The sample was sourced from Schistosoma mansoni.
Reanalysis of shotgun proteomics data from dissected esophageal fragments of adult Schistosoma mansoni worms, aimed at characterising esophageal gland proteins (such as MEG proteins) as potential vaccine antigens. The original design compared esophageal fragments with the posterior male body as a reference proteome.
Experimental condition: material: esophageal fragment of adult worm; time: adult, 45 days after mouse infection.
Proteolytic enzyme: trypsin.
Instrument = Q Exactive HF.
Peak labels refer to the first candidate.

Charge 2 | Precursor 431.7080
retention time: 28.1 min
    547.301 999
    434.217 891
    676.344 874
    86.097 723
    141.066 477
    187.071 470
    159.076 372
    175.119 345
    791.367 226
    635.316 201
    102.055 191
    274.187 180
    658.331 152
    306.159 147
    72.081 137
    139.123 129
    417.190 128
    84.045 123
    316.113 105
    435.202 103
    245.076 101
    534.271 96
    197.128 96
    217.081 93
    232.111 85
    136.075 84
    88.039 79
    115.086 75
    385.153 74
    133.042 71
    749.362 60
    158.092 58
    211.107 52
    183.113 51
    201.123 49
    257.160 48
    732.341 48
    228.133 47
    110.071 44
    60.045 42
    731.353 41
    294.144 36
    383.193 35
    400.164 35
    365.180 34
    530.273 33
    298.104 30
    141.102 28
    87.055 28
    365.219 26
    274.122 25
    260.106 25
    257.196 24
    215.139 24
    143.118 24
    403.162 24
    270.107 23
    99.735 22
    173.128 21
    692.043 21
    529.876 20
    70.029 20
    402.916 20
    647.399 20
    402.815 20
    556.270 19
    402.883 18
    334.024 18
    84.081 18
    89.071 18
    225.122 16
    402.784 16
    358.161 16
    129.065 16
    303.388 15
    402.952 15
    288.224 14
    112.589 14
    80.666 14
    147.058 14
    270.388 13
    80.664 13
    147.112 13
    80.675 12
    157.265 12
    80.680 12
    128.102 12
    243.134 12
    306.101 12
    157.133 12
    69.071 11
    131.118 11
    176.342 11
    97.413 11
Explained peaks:
72.081  immonium V
84.045  immonium E-18
86.097  immonium L/I
88.039  immonium D
102.055  immonium E
133.042  immonium C(cam)
158.092  y(1)-17
159.076  a(2)
175.119  y(1)
187.071  b(2)
215.139  int(EL-28)
217.081  int(DE-28)
225.122  int(EL-18)
232.111  int(C(cam)V-28)
243.134  int(EL)
245.076  int(DE)
257.160  y(2)-17
260.106  int(C(cam)V)
274.122  int(LC(cam))
274.187  y(2)
298.104  b(3)-18
316.113  b(3)
358.161  int(DEL)
385.153  int(ELC(cam)-18)
403.162  int(ELC(cam))
417.190  y(3)-17
434.217  y(3)
530.273  y(4)-17
547.301  y(4)
658.331  y(5)-18
676.344  y(5)
791.367  y(6)
Matches:
1. ADELC(cam)VR, probability 0.99
Modifications: carbamidomethylation on C5; Calculated mass: 861.4015 Da; Matched intensity: 72%; Protein match: Putative heat shock protein (G4V8X9); Residues: 402-408; Neutral mass: 861.401 Da; Residues whose order the peaks leave open: none
Further peaks fit a co-eluting peptide: LNTVEMR [z=2] - b(2) 228.133, y(2) 306.159, y(3) 435.202, y(4) 534.271, y(5) 635.316, y(6) 749.362